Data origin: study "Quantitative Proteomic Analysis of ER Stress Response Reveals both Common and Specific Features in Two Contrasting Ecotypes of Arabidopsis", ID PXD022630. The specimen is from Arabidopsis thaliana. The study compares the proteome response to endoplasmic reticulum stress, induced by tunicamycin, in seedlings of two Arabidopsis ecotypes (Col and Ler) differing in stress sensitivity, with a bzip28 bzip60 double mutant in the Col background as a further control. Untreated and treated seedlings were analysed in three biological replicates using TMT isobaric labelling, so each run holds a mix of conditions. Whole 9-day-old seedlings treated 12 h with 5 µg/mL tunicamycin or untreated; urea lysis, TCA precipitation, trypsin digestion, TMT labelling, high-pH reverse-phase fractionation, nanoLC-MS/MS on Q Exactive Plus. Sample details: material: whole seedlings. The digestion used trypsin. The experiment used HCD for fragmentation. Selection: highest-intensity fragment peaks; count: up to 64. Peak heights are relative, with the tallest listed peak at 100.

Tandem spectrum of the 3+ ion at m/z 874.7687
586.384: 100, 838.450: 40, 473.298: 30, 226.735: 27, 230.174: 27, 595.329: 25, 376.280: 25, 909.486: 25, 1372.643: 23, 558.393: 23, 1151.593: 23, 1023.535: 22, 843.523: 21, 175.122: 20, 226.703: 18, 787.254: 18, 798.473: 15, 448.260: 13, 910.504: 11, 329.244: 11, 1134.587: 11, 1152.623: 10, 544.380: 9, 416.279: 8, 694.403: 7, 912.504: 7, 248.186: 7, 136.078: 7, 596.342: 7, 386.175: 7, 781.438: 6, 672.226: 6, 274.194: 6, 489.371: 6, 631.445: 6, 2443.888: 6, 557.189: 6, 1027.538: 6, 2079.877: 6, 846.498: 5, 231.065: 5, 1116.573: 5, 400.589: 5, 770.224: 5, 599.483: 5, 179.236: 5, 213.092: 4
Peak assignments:
  586.384 b4
  838.450 y8
  473.298 b3
  230.174 cleaved tag
  595.329 y5
  909.486 y9
  1372.643 b11
  558.393 a4
  1151.593 y11
  1023.535 y10
  175.122 y1
  798.473 b6
  448.260 y4
  910.504 y9 M+1
  329.244 b1
  1134.587 y11-17
  416.279 b2
  694.403 y6
  912.504 b7
  596.342 y5 M+1
  781.438 y7
  672.226 int(PDNDDD)
  274.194 y2
  557.189 int(PDNDD)
  1027.538 b8
  231.065 int(DD)
  213.092 int(PD)
Best candidate: [TMT6plex]-VSGLPDNDDDDVQNAGSVFSSVR
Estimated probability: 0.99
Also possible: none close
Modifications: a TMT 6/10/11-plex tag on the N-terminus; Neutral mass: 2621.284 Da; Order not shown by the fragments: P5-D6